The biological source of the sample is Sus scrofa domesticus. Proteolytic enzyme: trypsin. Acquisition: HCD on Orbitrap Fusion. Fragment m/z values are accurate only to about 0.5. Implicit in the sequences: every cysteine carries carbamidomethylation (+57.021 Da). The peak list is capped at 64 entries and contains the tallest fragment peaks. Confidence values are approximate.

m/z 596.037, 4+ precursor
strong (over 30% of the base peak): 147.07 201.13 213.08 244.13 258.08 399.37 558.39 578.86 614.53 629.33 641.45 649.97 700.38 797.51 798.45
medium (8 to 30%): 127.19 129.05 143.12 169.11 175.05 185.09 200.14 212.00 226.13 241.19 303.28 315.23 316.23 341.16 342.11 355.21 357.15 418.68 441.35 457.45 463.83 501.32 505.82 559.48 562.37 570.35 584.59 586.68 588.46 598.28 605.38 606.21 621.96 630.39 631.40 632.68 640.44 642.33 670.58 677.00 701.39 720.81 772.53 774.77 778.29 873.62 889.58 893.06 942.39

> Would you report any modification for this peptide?
No, none to report.

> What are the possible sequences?
QETPKDAEQEAAAASGPAAGGEAPK
Probability correct: 99%

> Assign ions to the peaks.
ion	m/z
y(1)	147.07
y(2)-H2O	226.13
y(2)	244.13
b(2)	258.08
y(3)	315.23
b(3)-H2O	341.16
b(3)-NH3	342.11
y(9)(2+)	399.37
y(5)	501.32
y(6)	558.39
y(6) iso1	559.48
b(10)(2+)	578.86
b(11)(2+)	614.53
y(7)	629.33
y(7) iso1	630.39
b(12)(2+)	649.97
y(8)	700.38
y(8) iso1	701.39
b(14)(2+)	720.81
y(9)	797.51

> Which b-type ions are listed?
b2, b10, b11, b12 and b14.

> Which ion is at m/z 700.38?
The peak at m/z 700.38 is assigned to y(8), which represents the last 8 residues (AAGGEAPK), charge 1+.